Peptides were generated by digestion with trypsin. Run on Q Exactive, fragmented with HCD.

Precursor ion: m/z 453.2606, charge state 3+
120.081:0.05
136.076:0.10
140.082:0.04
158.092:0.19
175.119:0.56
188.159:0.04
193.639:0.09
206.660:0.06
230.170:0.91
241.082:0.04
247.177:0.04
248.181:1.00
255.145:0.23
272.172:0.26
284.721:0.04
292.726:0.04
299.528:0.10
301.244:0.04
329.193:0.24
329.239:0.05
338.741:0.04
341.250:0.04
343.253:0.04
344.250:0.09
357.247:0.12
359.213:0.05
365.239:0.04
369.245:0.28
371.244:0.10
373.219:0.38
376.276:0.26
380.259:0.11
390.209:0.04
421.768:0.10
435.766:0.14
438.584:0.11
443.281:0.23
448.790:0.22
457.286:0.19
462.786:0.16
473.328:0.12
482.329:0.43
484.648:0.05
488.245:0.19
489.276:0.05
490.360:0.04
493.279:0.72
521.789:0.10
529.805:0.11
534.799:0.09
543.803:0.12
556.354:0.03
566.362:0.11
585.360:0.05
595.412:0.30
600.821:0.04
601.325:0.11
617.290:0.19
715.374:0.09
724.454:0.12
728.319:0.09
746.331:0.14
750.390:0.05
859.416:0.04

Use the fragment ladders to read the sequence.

Precursor (3+) at m/z 453.2606: neutral mass 1356.760 Da.

y fragments, read from the C-terminus, starting with one water and one proton (19.018):
y1 175.119: +156.101 = R
y2 272.172: +97.053 = P
y3 373.219: +101.047 = T
y4 488.245: +115.026 = D
y5 617.290: +129.045 = E
y6 746.331: +129.041 = E
y7 859.416: +113.085 = L/I
Delta (MH+ - last y): 498.35 = a mass that would fit L/I + R, after taking off the terminal +229.16

What the steps support is <gap 498.35>LEEDTPR; they leave the rest open. Read L as L or I.

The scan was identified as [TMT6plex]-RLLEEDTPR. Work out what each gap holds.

498.35 Da is [TMT6plex]-RL, whose residues add up to 498.348.
Whole peptide: calculated 1356.756 Da, measured 1356.760.

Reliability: high, 99%
What each peak is: 175.119 (y1), 272.172 (y2), 373.219 (y3), 488.245 (y4), 617.290 (y5), 746.331 (y6), 859.416 (y7), 193.639 (b1^2), 371.244 (b4^2), 435.766 (b5^2), 493.279 (b6^2), 543.803 (b7^2), 158.092 (y1-17), 255.145 (y2-17), 728.319 (y6-18), 482.329 (b2-17), 595.412 (b3-17), 724.454 (b4-17), 534.799 (b7-18^2), 230.170 (whole tag)